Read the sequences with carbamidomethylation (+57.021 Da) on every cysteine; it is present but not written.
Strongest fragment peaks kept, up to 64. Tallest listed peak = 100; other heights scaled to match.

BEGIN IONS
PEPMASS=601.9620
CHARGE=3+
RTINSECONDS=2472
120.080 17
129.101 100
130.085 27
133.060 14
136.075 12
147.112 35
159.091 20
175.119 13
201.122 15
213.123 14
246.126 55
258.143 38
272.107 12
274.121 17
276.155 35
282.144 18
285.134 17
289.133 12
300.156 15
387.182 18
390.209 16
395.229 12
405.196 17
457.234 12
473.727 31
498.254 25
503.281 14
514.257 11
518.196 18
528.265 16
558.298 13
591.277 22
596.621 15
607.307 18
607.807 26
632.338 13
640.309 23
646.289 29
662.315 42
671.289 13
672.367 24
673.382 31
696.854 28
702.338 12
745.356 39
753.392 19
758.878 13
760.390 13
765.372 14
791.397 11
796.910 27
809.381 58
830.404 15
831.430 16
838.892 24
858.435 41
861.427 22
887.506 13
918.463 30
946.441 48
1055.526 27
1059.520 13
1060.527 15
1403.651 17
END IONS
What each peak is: 147.112 -> y1 +K; 276.155 -> y2 +E; 405.196 -> y3 +E; 591.277 -> y4 +W; 662.315 -> y5 +A; 809.381 -> y6 +F; 946.441 -> y7 +H; 473.727 -> y7²⁺; 1059.520 -> y8 +I; 289.133 -> b2 +KC; 646.289 -> b5 +IED; 745.356 -> b6 +V; 858.435 -> b7 +I; 498.254 -> b8²⁺ +H; 607.307 -> b10²⁺ +FA; 129.101 -> y1-H2O; 130.085 -> y1-NH3; 258.143 -> y2-H2O; 387.182 -> y3-H2O; 272.107 -> b2-NH3; 246.126 -> int CI-CO; 274.121 -> int CI; 285.134 -> int HF; 120.080 -> immonium F; 159.091 -> immonium W; 607.807 -> b10²⁺ M+1; 1060.527 -> y8 M+1
Sequence: KCIEDVIHFAWEEK
Match probability: 99%
Modifications: only the fixed ones | Share of listed intensity explained: 57% | Cleavages seen: 10 of 13 | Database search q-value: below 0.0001 | Measured neutral mass: 1802.864 Da | Order not fixed by the main ion series: K1-C2, I3-D5

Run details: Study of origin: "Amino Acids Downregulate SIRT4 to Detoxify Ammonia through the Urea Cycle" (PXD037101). The material is from Mus musculus. Conditions of this sample: material: liver; extract: carbamyl-lysine peptide immunoenrichment. Proteolysis: trypsin. Data were collected with HCD fragmentation on Orbitrap Fusion Lumos.